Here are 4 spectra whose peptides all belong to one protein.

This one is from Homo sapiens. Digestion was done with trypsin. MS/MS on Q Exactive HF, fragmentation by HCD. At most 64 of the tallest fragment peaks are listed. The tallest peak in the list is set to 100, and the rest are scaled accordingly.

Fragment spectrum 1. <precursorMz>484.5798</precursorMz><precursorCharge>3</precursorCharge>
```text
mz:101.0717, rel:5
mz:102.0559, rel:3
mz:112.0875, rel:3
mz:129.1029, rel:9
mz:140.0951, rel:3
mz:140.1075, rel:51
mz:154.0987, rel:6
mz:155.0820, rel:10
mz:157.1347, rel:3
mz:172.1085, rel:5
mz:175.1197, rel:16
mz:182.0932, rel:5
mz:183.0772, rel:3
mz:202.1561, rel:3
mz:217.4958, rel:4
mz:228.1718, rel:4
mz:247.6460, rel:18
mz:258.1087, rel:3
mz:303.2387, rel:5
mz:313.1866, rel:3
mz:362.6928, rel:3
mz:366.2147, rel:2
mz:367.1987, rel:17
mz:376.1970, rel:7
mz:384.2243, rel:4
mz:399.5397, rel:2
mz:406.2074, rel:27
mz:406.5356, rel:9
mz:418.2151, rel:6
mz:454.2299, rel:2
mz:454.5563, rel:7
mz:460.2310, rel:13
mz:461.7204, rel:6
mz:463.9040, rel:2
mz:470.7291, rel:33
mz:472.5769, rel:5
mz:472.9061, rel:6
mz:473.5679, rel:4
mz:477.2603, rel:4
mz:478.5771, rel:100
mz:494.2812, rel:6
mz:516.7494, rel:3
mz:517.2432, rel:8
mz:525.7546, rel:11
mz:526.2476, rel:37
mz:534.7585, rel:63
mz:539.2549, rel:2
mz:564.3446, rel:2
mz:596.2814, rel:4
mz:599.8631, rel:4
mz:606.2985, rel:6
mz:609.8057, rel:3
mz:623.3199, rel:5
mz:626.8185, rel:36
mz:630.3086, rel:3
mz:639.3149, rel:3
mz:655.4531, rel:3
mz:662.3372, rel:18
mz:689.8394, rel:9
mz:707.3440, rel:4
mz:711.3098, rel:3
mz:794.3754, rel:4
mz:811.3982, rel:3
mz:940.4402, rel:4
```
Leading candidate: QAK(prop)QESTEYRR
Chance of being right: 90%
Peak identities: 175.1197 -> y1+, 494.2812 -> y3+, 247.6460 -> y3++, 623.3199 -> y4+, 362.6928 -> y5++, 811.3982 -> y6+, 406.2074 -> y6++, 940.4402 -> y7+, 470.7291 -> y7++, 534.7585 -> y8++, 626.8185 -> y9++, 418.2151 -> y9+++, 662.3372 -> y10++, 384.2243 -> b3+, 639.3149 -> b10++, 477.2603 -> y3-NH3+, 606.2985 -> y4-NH3+, 707.3440 -> y5-NH3+, 794.3754 -> y6-NH3+, 461.7204 -> y7-H2O++, 525.7546 -> y8-H2O++, 526.2476 -> y8-NH3++, 182.0932 -> b2-H2O+, 183.0772 -> b2-NH3+, 366.2147 -> b3-H2O+, 367.1987 -> b3-NH3+, 630.3086 -> b10-H2O++, 101.0717 -> a1+, 172.1085 -> a2+, 478.5771 -> prec-H2O+++, 258.1087 -> QE internal, 313.1866 -> K(prop)Q internal, 102.0559 -> immonium E, 112.0875 -> immonium R-NH3

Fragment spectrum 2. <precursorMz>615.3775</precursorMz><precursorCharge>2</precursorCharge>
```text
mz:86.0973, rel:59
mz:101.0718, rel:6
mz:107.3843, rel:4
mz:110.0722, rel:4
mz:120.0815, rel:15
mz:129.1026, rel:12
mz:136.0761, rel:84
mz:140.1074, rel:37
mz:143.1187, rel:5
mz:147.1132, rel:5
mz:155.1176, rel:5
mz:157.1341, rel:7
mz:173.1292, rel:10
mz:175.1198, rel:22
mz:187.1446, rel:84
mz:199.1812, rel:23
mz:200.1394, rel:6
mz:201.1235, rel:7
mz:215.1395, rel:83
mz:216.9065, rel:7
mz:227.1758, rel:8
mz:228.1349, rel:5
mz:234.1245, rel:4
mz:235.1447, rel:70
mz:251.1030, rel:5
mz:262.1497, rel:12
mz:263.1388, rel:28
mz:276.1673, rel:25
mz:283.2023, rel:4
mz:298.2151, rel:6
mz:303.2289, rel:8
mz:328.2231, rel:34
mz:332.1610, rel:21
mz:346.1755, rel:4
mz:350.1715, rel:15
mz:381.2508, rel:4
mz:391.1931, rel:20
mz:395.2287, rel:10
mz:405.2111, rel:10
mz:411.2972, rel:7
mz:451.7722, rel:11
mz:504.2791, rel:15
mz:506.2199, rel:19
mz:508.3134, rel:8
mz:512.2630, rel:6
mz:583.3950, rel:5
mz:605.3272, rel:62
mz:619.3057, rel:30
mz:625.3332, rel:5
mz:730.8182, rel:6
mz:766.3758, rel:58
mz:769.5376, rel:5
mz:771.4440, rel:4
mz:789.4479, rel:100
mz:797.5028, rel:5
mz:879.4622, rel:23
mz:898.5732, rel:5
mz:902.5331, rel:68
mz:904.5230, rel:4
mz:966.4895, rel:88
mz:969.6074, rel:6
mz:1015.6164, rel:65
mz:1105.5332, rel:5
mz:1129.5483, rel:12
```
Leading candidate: TLLIK(prop)TVETR
Chance of being right: 90%
Peak identities: 175.1198 -> y1+, 276.1673 -> y2+, 405.2111 -> y3+, 504.2791 -> y4+, 605.3272 -> y5+, 789.4479 -> y6+, 395.2287 -> y6++, 902.5331 -> y7+, 451.7722 -> y7++, 1015.6164 -> y8+, 508.3134 -> y8++, 215.1395 -> b2+, 328.2231 -> b3+, 771.4440 -> y6-H2O+, 187.1446 -> a2+, 173.1292 -> TV-CO internal, 199.1812 -> LL-CO internal, 201.1235 -> TV internal, 227.1758 -> LL internal, 298.2151 -> IK(prop) internal, 411.2972 -> LIK(prop) internal, 86.0973 -> immonium L/I

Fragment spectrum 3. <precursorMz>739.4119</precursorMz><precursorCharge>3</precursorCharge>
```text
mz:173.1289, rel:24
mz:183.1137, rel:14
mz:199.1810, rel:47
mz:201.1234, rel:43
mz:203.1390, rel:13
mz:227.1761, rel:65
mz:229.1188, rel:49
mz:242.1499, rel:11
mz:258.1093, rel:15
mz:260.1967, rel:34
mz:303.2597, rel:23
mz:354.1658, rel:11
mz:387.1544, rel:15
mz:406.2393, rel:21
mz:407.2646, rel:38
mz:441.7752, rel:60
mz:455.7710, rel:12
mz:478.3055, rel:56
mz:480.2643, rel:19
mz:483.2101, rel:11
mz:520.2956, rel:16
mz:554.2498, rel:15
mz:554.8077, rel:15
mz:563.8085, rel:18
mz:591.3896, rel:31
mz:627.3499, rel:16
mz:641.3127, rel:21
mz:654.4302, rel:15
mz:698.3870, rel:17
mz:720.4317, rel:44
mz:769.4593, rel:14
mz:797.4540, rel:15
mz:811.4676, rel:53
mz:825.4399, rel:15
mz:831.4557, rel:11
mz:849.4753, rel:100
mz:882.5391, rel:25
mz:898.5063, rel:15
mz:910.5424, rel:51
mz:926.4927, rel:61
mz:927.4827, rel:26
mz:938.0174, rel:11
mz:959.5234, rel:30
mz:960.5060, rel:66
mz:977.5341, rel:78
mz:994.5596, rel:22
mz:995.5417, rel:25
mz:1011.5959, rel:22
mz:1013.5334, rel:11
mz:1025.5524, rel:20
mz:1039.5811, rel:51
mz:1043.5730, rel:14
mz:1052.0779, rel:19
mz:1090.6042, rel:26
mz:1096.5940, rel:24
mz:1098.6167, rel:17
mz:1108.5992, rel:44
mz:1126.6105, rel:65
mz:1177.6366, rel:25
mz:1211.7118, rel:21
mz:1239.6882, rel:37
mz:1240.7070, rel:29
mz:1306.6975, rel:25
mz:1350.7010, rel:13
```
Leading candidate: LDLERK(prop)VESLQEEIAFLK
Chance of being right: 90%
Peak identities: 260.1967 -> y2+, 407.2646 -> y3+, 478.3055 -> y4+, 591.3896 -> y5+, 720.4317 -> y6+, 849.4753 -> y7+, 977.5341 -> y8+, 1090.6042 -> y9+, 1177.6366 -> y10+, 1306.6975 -> y11+, 938.0174 -> y15++, 994.5596 -> y16++, 1052.0779 -> y17++, 229.1188 -> b2+, 627.3499 -> b5+, 811.4676 -> b6+, 406.2393 -> b6++, 910.5424 -> b7+, 455.7710 -> b7++, 1039.5811 -> b8+, 520.2956 -> b8++, 1126.6105 -> b9+, 563.8085 -> b9++, 1239.6882 -> b10+, 831.4557 -> y7-H2O+, 959.5234 -> y8-H2O+, 960.5060 -> y8-NH3+, 480.2643 -> y8-H2O++, 1043.5730 -> y17-NH3++, 1108.5992 -> b9-H2O+, 554.8077 -> b9-H2O++, 201.1234 -> a2+, 882.5391 -> a7+, 1098.6167 -> a9+, 242.1499 -> LQ internal, 258.1093 -> QE internal, 387.1544 -> QEE internal

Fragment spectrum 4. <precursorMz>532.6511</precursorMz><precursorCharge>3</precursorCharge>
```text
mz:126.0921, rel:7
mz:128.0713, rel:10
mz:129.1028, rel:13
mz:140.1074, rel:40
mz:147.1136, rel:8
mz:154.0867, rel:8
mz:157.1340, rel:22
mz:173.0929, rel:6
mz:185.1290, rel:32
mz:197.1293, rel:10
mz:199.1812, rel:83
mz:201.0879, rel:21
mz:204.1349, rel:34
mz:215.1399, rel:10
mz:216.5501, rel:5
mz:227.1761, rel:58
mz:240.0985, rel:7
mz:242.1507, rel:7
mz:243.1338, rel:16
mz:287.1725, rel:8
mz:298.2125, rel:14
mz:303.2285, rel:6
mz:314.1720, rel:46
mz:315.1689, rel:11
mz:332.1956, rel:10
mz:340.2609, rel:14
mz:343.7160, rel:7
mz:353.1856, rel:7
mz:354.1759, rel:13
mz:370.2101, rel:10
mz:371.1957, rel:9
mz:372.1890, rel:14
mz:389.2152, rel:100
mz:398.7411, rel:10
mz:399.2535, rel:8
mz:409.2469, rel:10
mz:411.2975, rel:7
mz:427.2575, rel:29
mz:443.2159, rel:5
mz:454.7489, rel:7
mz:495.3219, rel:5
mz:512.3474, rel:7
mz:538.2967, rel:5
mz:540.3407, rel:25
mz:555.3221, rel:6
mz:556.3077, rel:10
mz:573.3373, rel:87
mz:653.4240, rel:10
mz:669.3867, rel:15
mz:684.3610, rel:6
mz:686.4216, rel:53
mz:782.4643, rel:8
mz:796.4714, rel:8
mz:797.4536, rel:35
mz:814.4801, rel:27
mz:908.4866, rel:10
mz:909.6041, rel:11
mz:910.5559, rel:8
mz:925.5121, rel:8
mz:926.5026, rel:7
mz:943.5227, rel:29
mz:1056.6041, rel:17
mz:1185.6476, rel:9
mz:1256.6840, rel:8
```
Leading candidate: ILLAELEQLK(prop)GQGK
Chance of being right: 90%
Peak identities: 147.1136 -> y1+, 204.1349 -> y2+, 332.1956 -> y3+, 389.2152 -> y4+, 573.3373 -> y5+, 287.1725 -> y5++, 686.4216 -> y6+, 343.7160 -> y6++, 814.4801 -> y7+, 943.5227 -> y8+, 1056.6041 -> y9+, 1185.6476 -> y10+, 1256.6840 -> y11+, 227.1761 -> b2+, 340.2609 -> b3+, 411.2975 -> b4+, 540.3407 -> b5+, 653.4240 -> b6+, 782.4643 -> b7+, 129.1028 -> y1-H2O+, 315.1689 -> y3-NH3+, 372.1890 -> y4-NH3+, 556.3077 -> y5-NH3+, 797.4536 -> y7-NH3+, 925.5121 -> y8-H2O+, 926.5026 -> y8-NH3+, 199.1812 -> a2+, 512.3474 -> a5+, 157.1340 -> LA-CO internal, 173.0929 -> AE-CO internal, 185.1290 -> LA internal, 201.0879 -> AE internal, 215.1399 -> EL-CO internal, 242.1507 -> QL internal, 243.1338 -> EL internal, 298.2125 -> LK(prop) internal, 314.1720 -> LAE internal, 353.1856 -> LEQ-H2O internal, 370.2101 -> K(prop)GQ internal, 371.1957 -> LEQ internal, 427.2575 -> LLAE internal, 443.2159 -> AELE internal

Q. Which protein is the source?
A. Vimentin (VIM, P08670).

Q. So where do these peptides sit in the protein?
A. ILLAELEQLKGQGK (130-143), LDLERKVESLQEEIAFLK (218-235), QAKQESTEYRR (311-321), TLLIKTVETR (441-450).

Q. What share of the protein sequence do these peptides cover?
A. Residues covered: 53; residues in the protein: 466; coverage: 11%.